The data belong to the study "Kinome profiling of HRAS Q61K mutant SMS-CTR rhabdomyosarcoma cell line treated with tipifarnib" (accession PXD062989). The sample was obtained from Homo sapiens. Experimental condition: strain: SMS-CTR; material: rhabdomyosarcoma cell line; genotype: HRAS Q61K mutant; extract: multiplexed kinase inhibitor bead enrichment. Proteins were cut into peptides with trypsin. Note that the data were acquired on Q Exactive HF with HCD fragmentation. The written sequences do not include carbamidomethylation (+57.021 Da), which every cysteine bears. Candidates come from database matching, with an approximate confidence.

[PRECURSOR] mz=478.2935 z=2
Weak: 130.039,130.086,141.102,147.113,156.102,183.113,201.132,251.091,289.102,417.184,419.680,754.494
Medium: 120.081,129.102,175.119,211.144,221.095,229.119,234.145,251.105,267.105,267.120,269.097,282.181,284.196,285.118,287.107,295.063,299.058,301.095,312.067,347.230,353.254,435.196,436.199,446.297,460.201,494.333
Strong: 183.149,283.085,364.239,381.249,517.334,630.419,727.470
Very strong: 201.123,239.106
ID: DLPLAVLSK
Confidence: very strong
Molecular formula: C44H78N10O13
Intensity explained: 46%
Protein match: dCTP pyrophosphatase 1 (DCTPP1, Q9H773)
Position in protein: 113-121
Annotated peaks:
129.102 → y1-H2O
130.086 → y1-NH3
147.113 → y1
201.123 → a2
229.119 → b2
234.145 → y2
282.181 → internal PLA
284.196 → internal LAV
347.230 → y3
364.239 → y7^2
381.249 → internal PLAV
446.297 → y4
494.333 → internal PLAVL
517.334 → y5
630.419 → y6
727.470 → y7